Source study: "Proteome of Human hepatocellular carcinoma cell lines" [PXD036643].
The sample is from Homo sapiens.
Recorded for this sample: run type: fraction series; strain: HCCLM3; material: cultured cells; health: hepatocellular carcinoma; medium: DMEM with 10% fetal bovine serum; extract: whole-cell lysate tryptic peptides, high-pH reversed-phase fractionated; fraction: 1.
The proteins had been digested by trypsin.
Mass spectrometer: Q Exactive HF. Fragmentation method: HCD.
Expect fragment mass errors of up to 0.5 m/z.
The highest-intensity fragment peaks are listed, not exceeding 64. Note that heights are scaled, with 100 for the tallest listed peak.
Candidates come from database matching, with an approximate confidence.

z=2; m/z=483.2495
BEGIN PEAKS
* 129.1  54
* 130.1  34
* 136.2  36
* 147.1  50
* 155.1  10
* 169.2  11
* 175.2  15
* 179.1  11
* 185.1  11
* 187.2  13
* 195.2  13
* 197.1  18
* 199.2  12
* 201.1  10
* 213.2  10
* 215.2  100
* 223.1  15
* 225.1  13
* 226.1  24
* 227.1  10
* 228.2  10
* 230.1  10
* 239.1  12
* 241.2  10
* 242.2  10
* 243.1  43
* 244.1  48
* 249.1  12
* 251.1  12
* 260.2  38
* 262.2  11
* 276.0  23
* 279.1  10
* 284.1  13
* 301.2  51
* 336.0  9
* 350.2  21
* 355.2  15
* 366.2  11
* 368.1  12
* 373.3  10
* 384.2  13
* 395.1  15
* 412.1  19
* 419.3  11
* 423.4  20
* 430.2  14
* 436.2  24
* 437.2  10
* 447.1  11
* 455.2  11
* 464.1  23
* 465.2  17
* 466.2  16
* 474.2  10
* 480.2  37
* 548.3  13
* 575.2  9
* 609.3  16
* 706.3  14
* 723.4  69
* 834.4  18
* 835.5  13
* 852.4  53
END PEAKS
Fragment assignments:
147.1: y1
260.2: y2
423.4: y3
480.2: y4
609.3: y5
723.4: y6
852.4: y7
243.1: b2
706.3: b6
129.1: y1-H2O
242.2: y2-H2O
834.4: y7-H2O
225.1: b2-H2O
215.2: a2
474.2: parent-H2O++
136.2: Imm-Y
Suggested sequence: LENEGYIK - very high, 99%
Chemical formula: C43H68N10O15
Theoretical neutral mass: 964.4866 Da
Explained intensity: 44%
Measured neutral mass: 964.484 Da
Peptide ends: one end was not made by the enzyme